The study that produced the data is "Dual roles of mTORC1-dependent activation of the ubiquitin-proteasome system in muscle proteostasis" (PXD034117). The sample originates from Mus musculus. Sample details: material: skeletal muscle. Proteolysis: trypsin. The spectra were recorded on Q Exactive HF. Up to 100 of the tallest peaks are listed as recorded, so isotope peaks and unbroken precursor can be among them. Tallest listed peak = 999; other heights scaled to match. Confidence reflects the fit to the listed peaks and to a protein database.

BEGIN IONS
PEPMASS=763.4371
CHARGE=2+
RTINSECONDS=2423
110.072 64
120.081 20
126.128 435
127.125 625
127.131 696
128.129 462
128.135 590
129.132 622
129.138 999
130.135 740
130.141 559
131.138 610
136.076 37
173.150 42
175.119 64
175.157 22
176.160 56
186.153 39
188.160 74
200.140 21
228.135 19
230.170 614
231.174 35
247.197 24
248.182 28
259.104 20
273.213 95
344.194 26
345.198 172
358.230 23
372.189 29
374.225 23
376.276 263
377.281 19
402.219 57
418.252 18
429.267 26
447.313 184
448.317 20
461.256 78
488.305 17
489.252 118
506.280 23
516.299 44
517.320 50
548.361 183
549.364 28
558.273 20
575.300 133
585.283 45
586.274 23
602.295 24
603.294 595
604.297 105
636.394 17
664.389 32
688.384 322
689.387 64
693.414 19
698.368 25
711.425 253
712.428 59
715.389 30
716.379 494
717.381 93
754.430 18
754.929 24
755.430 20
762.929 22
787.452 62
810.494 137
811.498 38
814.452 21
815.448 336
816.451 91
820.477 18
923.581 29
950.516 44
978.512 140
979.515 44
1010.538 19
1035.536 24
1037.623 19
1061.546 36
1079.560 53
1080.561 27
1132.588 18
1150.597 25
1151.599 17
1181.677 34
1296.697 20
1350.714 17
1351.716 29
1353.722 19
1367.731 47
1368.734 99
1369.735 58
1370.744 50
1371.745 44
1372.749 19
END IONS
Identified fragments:
126.128	reporter
127.125	reporter
127.131	reporter
128.129	reporter
128.135	reporter
129.132	reporter
129.138	reporter
130.135	reporter
130.141	reporter
131.138	reporter
136.076	imm. Y
200.140	int(NI-CO)
228.135	int(NI)
230.170	whole tag
231.174	whole tag 13C
259.104	int(GSN)
345.198	b1
372.189	int(GSNI)
374.225	a2
376.276	y1
377.281	y1 13C
402.219	b2
447.313	y2
448.317	y2 13C
461.256	a3
489.252	b3
548.361	y3
549.364	y3 13C
575.300	a4
585.283	b4-H2O
586.274	b4-NH3
603.294	b4
604.297	b4 13C
688.384	a5
689.387	a5 13C
693.414	y4-H2O
698.368	b5-H2O
711.425	y4
712.428	y4 13C
716.379	b5
717.381	b5 13C
754.430	precursor-H2O^2
754.929	precursor-NH3^2
755.430	precursor-NH3^2 13C
787.452	a6
810.494	y5
811.498	y5 13C
815.448	b6
816.451	b6 13C
923.581	y6
950.516	a7
978.512	b7
979.515	b7 13C
1037.623	y7
1061.546	b8-H2O
1079.560	b8
1080.561	b8 13C
1132.588	b9-H2O
1150.597	b9
1151.599	b9 13C
1181.677	y9
Ranked matches:
  [TMT6plex]-DGSNIVYTAK[TMT6plex]: high
Elemental formula: C62[13C]8H114N14[15N]2O21
Precursor error: +2.8 ppm
Organism: Mus musculus
Order taken from the database: none